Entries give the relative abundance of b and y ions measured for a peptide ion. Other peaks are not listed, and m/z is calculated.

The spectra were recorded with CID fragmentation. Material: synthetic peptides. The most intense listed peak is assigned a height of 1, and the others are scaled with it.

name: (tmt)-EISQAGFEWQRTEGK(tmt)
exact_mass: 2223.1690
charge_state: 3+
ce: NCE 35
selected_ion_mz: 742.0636
peakList:
- [332.197, 0.030, "y4++"]
- [359.213, 0.370, "b1"]
- [376.276, 0.070, "y1"]
- [410.248, 0.030, "y5++"]
- [433.297, 0.510, "y2"]
- [472.297, 0.230, "b2"]
- [474.277, 0.060, "y6++"]
- [559.329, 0.170, "b3"]
- [562.340, 0.190, "y3"]
- [567.317, 0.950, "y7++"]
- [631.838, 0.060, "y8++"]
- [663.387, 0.440, "y4"]
- [687.387, 0.260, "b4"]
- [705.372, 0.080, "y9++"]
- [733.883, 0.100, "y10++"]
- [758.425, 0.190, "b5"]
- [769.402, 0.260, "y11++"]
- [781.402, 0.180, "b11++"]
- [815.446, 0.260, "b6"]
- [819.489, 0.030, "y5"]
- [831.925, 0.040, "b12++"]
- [833.431, 0.150, "y12++"]
- [876.947, 0.800, "y13++"]
- [896.447, 0.580, "b13++"]
- [924.958, 0.110, "b14++"]
- [933.489, 1.000, "y14++"]
- [947.547, 0.020, "y6"]
- [962.514, 0.180, "b7"]
- [1091.557, 0.570, "b8"]
- [1133.626, 0.040, "y7"]
- [1262.669, 0.020, "y8"]
- [1277.636, 0.070, "b9"]
- [1405.695, 0.040, "b10"]
- [1466.759, 0.020, "y10"]
- [1537.796, 0.020, "y11"]

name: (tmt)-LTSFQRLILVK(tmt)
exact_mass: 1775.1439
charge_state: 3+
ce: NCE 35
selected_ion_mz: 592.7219
peakList:
- [188.642, 0.020, "y1++"]
- [343.254, 0.200, "b1"]
- [376.276, 0.930, "y1"]
- [407.802, 0.010, "y5++"]
- [444.302, 0.110, "b2"]
- [475.344, 0.740, "y2"]
- [481.785, 1.000, "b6++"]
- [485.852, 0.050, "y6++"]
- [531.334, 0.190, "b3"]
- [538.327, 0.260, "b7++"]
- [549.882, 0.130, "y7++"]
- [588.428, 0.340, "y3"]
- [594.869, 0.030, "b8++"]
- [623.416, 0.090, "y8++"]
- [651.411, 0.270, "b9++"]
- [666.932, 0.130, "y9++"]
- [678.402, 0.310, "b4"]
- [700.945, 0.270, "b10++"]
- [701.512, 0.760, "y4"]
- [717.456, 0.410, "y10++"]
- [806.461, 0.130, "b5"]
- [814.596, 0.420, "y5"]
- [1188.730, 0.020, "b8"]
- [1245.824, 0.010, "y8"]
- [1301.814, 0.030, "b9"]
- [1400.883, 0.040, "b10"]

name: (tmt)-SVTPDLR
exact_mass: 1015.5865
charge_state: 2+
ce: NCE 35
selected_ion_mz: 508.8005
peakList:
- [175.119, 0.050, "y1"]
- [288.203, 0.940, "y2"]
- [317.202, 0.010, "b1"]
- [416.271, 0.020, "b2"]
- [517.318, 0.040, "b3"]
- [729.398, 1.000, "b5"]
- [842.482, 0.020, "b6"]

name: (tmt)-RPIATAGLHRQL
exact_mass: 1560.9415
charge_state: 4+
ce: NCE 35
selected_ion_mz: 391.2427
peakList:
- [193.639, 0.028, "b1++"]
- [242.166, 0.028, "b2++"]
- [277.164, 0.500, "y4++"]
- [333.706, 0.028, "y5++"]
- [334.226, 0.028, "b4++"]
- [362.217, 0.056, "y6++"]
- [382.903, 0.167, "b9+++"]
- [384.750, 0.111, "b5++"]
- [416.262, 0.333, "y3"]
- [420.269, 0.139, "b6++"]
- [434.937, 0.361, "b10+++"]
- [448.259, 0.056, "y8++"]
- [448.779, 1.000, "b7++"]
- [477.623, 0.250, "b11+++"]
- [483.324, 0.028, "b2"]
- [483.778, 0.889, "y9++"]
- [505.321, 0.722, "b8++"]
- [553.320, 0.306, "y4"]
- [896.552, 0.056, "b7"]

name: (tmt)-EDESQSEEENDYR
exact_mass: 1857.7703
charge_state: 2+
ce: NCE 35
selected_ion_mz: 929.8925
peakList:
- [338.182, 0.590, "y2"]
- [359.213, 0.140, "b1"]
- [413.172, 0.020, "y6++"]
- [453.209, 0.030, "y3"]
- [474.240, 0.370, "b2"]
- [521.210, 0.020, "y8++"]
- [567.252, 0.140, "y4"]
- [585.239, 0.110, "y9++"]
- [603.282, 0.210, "b3"]
- [628.755, 0.040, "y10++"]
- [690.314, 0.120, "b4"]
- [693.276, 0.030, "y11++"]
- [696.295, 0.200, "y5"]
- [750.790, 0.040, "y12++"]
- [818.373, 0.290, "b5"]
- [825.337, 0.300, "y6"]
- [905.405, 0.370, "b6"]
- [954.380, 0.060, "y7"]
- [1034.448, 0.160, "b7"]
- [1041.412, 0.110, "y8"]
- [1163.490, 0.230, "b8"]
- [1169.471, 0.020, "y9"]
- [1256.503, 0.230, "y10"]
- [1292.533, 0.150, "b9"]
- [1385.545, 0.260, "y11"]
- [1406.576, 0.100, "b10"]
- [1500.572, 0.050, "y12"]
- [1521.603, 1.000, "b11"]
- [1684.666, 0.100, "b12"]

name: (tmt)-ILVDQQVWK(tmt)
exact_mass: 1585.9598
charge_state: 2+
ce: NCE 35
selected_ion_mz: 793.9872
peakList:
- [343.254, 0.260, "b1"]
- [376.276, 0.210, "y1"]
- [456.338, 0.340, "b2"]
- [555.407, 0.260, "b3"]
- [562.355, 0.480, "y2"]
- [661.423, 0.220, "y3"]
- [670.434, 1.000, "b4"]
- [798.492, 0.060, "b5"]
- [917.541, 0.710, "y5"]
- [926.551, 0.260, "b6"]
- [1025.619, 0.330, "b7"]
- [1032.568, 0.450, "y6"]
- [1131.636, 0.280, "y7"]
- [1211.699, 0.150, "b8"]
- [1244.720, 0.420, "y8"]

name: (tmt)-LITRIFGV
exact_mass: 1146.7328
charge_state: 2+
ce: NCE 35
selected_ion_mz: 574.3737
peakList:
- [175.108, 0.040, "y2"]
- [322.176, 0.140, "y3"]
- [343.254, 0.540, "b1"]
- [357.247, 0.690, "b4++"]
- [413.789, 0.170, "b5++"]
- [435.260, 0.030, "y4"]
- [456.338, 0.500, "b2"]
- [487.323, 0.440, "b6++"]
- [515.834, 0.320, "b7++"]
- [557.386, 0.320, "b3"]
- [591.361, 0.080, "y5"]
- [692.409, 0.370, "y6"]
- [713.487, 0.080, "b4"]
- [805.493, 1.000, "y7"]
- [826.571, 0.040, "b5"]
- [973.640, 0.080, "b6"]
- [1030.661, 0.020, "b7"]

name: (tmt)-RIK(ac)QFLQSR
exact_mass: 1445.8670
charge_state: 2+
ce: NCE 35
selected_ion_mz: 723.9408
peakList:
- [262.151, 0.070, "y2"]
- [386.271, 0.350, "b1"]
- [390.210, 0.100, "y3"]
- [399.263, 0.080, "b4++"]
- [472.798, 0.180, "b5++"]
- [474.767, 0.020, "y7++"]
- [499.355, 0.160, "b2"]
- [503.294, 0.110, "y4"]
- [529.340, 0.440, "b6++"]
- [531.309, 0.040, "y8++"]
- [593.369, 1.000, "b7++"]
- [636.885, 0.960, "b8++"]
- [650.362, 0.230, "y5"]
- [669.461, 0.290, "b3"]
- [778.421, 0.250, "y6"]
- [797.519, 0.210, "b4"]
- [944.588, 0.200, "b5"]
- [948.526, 0.320, "y7"]
- [1057.672, 0.330, "b6"]
- [1061.610, 0.750, "y8"]
- [1185.731, 0.240, "b7"]
- [1272.763, 0.450, "b8"]

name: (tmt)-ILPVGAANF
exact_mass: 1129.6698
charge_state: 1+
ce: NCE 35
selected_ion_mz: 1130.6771
peakList:
- [343.254, 0.240, "b1"]
- [422.203, 0.020, "y4"]
- [456.338, 0.960, "b2"]
- [479.225, 0.040, "y5"]
- [553.391, 0.110, "b3"]
- [578.293, 0.030, "y6"]
- [652.460, 0.630, "b4"]
- [675.346, 0.870, "y7"]
- [709.481, 0.430, "b5"]
- [780.518, 0.840, "b6"]
- [788.430, 0.700, "y8"]
- [851.555, 0.890, "b7"]
- [965.598, 1.000, "b8"]

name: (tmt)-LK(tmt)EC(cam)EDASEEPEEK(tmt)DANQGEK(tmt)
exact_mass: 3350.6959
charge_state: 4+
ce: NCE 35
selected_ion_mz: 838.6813
peakList:
- [343.254, 0.027, "b1"]
- [350.760, 0.027, "b2++"]
- [376.276, 0.120, "y1"]
- [415.281, 0.107, "b3++"]
- [449.926, 0.013, "y8+++"]
- [495.296, 0.080, "b4++"]
- [505.318, 0.053, "y2"]
- [559.818, 0.213, "b5++"]
- [562.340, 0.240, "y3"]
- [568.305, 0.133, "y11+++"]
- [617.331, 1.000, "b6++"]
- [652.850, 0.333, "b7++"]
- [654.334, 0.027, "y13+++"]
- [674.385, 0.253, "y8++"]
- [690.398, 0.080, "y4"]
- [696.366, 0.267, "b8++"]
- [700.512, 0.013, "b2"]
- [738.907, 0.093, "y9++"]
- [760.887, 0.347, "b9++"]
- [788.380, 0.093, "y17+++"]
- [803.428, 0.067, "y10++"]
- [804.441, 0.107, "y5"]
- [825.408, 0.640, "b10++"]
- [826.416, 0.347, "b15+++"]
- [829.555, 0.133, "b3"]
- [850.095, 0.027, "b16+++"]
- [851.954, 0.747, "y11++"]
- [873.935, 0.053, "b11++"]
- [875.478, 0.360, "y6"]
- [888.109, 0.147, "b17+++"]
- [916.476, 0.253, "y12++"]
- [930.795, 0.187, "b18+++"]
- [938.456, 0.080, "b12++"]
- [949.802, 0.067, "b19+++"]
- [980.997, 0.173, "y13++"]
- [990.505, 0.067, "y7"]
- [992.816, 0.200, "b20+++"]
- [1002.977, 0.120, "b13++"]
- [1003.824, 0.133, "y20+++"]
- [1024.513, 0.147, "y14++"]
- [1060.031, 0.827, "y15++"]
- [1117.545, 0.133, "y16++"]
- [1118.628, 0.040, "b5"]
- [1182.066, 0.053, "y17++"]
- [1233.655, 0.053, "b6"]
- [1239.120, 0.040, "b15++"]
- [1262.082, 0.080, "y18++"]
- [1274.638, 0.027, "b16++"]
- [1304.692, 0.027, "b7"]
- [1331.660, 0.027, "b17++"]
- [1347.763, 0.013, "y8"]
- [1520.767, 0.080, "b9"]
- [1649.809, 0.067, "b10"]
- [1702.901, 0.013, "y11"]

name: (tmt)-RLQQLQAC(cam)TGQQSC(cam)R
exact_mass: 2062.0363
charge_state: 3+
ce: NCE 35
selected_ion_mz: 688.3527
peakList:
- [314.211, 0.064, "b3++"]
- [335.150, 0.064, "y2"]
- [378.240, 0.192, "b4++"]
- [386.271, 0.064, "b1"]
- [422.182, 0.149, "y3"]
- [434.782, 0.277, "b5++"]
- [498.703, 0.043, "y8++"]
- [499.355, 1.000, "b2"]
- [534.330, 0.404, "b7++"]
- [550.240, 0.149, "y4"]
- [598.251, 0.043, "y10++"]
- [614.345, 0.383, "b8++"]
- [627.414, 0.085, "b3"]
- [654.793, 0.149, "y11++"]
- [664.869, 0.319, "b9++"]
- [678.299, 0.149, "y5"]
- [693.380, 0.043, "b10++"]
- [718.822, 0.064, "y12++"]
- [735.320, 0.468, "y6"]
- [755.473, 0.106, "b4"]
- [757.409, 0.596, "b11++"]
- [782.851, 0.021, "y13++"]
- [821.438, 0.298, "b12++"]
- [836.368, 0.404, "y7"]
- [864.954, 0.149, "b13++"]
- [868.557, 0.149, "b5"]
- [944.970, 0.170, "b14++"]
- [996.615, 0.489, "b6"]
- [1067.652, 0.426, "b7"]
- [1195.494, 0.128, "y10"]
- [1308.578, 0.064, "y11"]
- [1564.695, 0.021, "y13"]

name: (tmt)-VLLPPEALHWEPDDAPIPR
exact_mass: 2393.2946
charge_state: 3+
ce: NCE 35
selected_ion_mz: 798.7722
peakList:
- [272.172, 0.020, "y2"]
- [329.239, 0.040, "b1"]
- [440.730, 0.020, "y8++"]
- [442.323, 0.080, "b2"]
- [482.309, 0.060, "y4"]
- [505.251, 0.010, "y9++"]
- [553.346, 0.630, "y5"]
- [555.407, 0.340, "b3"]
- [598.291, 0.020, "y10++"]
- [600.371, 0.440, "b9++"]
- [652.460, 0.040, "b4"]
- [666.820, 0.220, "y11++"]
- [668.373, 0.160, "y6"]
- [693.411, 0.330, "b10++"]
- [723.362, 0.040, "y12++"]
- [749.512, 0.070, "b5"]
- [757.932, 1.000, "b11++"]
- [758.881, 0.260, "y13++"]
- [783.400, 0.030, "y7"]
- [863.972, 0.080, "b13++"]
- [871.928, 0.050, "y15++"]
- [878.555, 0.060, "b6"]
- [880.452, 0.460, "y8"]
- [920.455, 0.140, "y16++"]
- [921.485, 0.790, "b14++"]
- [949.592, 0.120, "b7"]
- [957.004, 0.040, "b15++"]
- [976.997, 0.010, "y17++"]
- [1005.530, 0.020, "b16++"]
- [1009.495, 0.270, "y9"]
- [1033.539, 0.040, "y18++"]
- [1062.072, 0.040, "b17++"]
- [1062.676, 0.430, "b8"]
- [1110.599, 0.020, "b18++"]
- [1195.574, 0.350, "y10"]
- [1199.735, 0.040, "b9"]
- [1332.633, 0.070, "y11"]
- [1514.857, 0.010, "b11"]